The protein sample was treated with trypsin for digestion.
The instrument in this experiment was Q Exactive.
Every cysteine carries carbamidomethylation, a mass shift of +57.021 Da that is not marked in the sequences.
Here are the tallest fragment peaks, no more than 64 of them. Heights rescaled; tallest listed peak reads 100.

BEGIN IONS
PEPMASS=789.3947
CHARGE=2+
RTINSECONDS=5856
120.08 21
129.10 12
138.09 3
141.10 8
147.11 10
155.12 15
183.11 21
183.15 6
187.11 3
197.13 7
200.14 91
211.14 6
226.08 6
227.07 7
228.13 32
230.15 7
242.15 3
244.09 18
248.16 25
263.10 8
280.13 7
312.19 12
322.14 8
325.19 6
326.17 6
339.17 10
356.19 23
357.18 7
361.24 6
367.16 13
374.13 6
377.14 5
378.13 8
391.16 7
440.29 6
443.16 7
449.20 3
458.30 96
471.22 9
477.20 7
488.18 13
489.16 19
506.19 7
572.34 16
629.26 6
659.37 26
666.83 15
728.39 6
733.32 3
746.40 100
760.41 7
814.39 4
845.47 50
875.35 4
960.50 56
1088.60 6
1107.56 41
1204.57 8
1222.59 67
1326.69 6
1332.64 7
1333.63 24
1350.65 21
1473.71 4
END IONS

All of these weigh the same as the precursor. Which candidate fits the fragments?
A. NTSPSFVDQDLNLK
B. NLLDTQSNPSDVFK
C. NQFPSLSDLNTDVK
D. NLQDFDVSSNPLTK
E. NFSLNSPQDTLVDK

D, peptide NLQDFDVSSNPLTK. Matched b and y ions stand at 1 for A, 3 for B, 1 for C, 16 for D and 1 for E.

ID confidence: 99%
Peaks accounted for: 120.08 (F immonium), 129.10 (y1-H2O), 147.11 (y1), 183.15 (internal-PL-CO), 187.11 (internal-VS), 200.14 (a2), 211.14 (internal-PL), 228.13 (b2), 230.15 (y2-H2O), 242.15 (internal-LQ), 244.09 (internal-QD), 248.16 (y2), 263.10 (internal-DF), 312.19 (internal-PLT), 325.19 (internal-NPL), 339.17 (b3-NH3), 356.19 (b3), 357.18 (internal-LQD), 361.24 (y3), 378.13 (internal-DFD), 391.16 (internal-QDF), 440.29 (y4-H2O), 449.20 (internal-FDVS), 458.30 (y4), 471.22 (b4), 477.20 (internal-DFDV), 506.19 (internal-QDFD), 572.34 (y5), 659.37 (y6), 666.83 (y12-H2O^2), 728.39 (y7-H2O), 733.32 (b6), 746.40 (y7), 845.47 (y8), 960.50 (y9), 1107.56 (y10), 1204.57 (y11-H2O), 1222.59 (y11), 1332.64 (y12-H2O), 1333.63 (y12-NH3), 1350.65 (y12)